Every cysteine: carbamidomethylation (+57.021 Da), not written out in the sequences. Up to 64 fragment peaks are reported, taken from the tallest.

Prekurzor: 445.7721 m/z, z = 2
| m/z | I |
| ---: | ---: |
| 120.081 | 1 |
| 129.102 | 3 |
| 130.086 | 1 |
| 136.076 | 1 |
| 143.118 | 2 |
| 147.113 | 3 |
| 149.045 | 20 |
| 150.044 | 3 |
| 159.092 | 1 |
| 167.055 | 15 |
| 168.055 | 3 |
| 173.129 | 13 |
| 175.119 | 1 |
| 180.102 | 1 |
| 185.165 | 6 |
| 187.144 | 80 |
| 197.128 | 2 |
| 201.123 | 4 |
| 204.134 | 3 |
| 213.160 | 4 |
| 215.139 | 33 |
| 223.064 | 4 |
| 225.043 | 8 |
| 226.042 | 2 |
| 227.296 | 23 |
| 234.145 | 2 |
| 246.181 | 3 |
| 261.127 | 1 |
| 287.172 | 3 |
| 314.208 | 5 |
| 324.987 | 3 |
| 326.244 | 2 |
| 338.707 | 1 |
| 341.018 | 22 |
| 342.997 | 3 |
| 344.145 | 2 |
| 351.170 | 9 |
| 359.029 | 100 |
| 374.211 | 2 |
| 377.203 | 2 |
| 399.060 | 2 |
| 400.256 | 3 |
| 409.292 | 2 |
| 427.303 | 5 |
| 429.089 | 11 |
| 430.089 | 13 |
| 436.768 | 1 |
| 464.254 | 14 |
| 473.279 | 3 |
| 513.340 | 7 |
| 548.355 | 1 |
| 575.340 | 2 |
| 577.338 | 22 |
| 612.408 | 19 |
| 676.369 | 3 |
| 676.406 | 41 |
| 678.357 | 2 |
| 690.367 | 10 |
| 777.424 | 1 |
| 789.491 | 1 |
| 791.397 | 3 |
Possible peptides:
* TLVLLM(ox)GK [99%]
PTMs: oxidation on M6 | Chemical formula: C40H75N9O11S | Share of listed intensity explained: 46% | Bonds covered: 7 of 7 | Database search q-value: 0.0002 | Protein: Profilin-1 (PFN1, P07737) | Position in protein: 109-116
Assigned peaks: 187.144 is a2, 676.406 is y6, 215.139 is b2, 577.338 is y5, 612.408 is y6-CH4SO, 464.254 is y4, 351.170 is y3, 513.340 is y5-CH4SO, 314.208 is b3, 204.134 is y2, 287.172 is y3-CH4SO, 400.256 is y4-CH4SO, 473.279 is int(VLLM(ox)), 129.102 is y1-H2O, 147.113 is y1, 326.244 is int(LVL), 197.128 is b2-H2O, 374.211 is int(LLM(ox)), 338.707 is y6^2, 436.768 is parent-H2O^2, 130.086 is y1-NH3, 789.491 is y7

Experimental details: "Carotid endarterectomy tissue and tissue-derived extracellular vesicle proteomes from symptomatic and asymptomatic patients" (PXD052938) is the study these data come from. Taxon: Homo sapiens. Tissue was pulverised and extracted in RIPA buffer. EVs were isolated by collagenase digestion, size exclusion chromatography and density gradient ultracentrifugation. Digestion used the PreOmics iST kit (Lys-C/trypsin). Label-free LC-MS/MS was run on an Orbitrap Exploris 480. For digestion, trypsin was used. Instrument: Orbitrap Exploris 480 (fragmentation by HCD).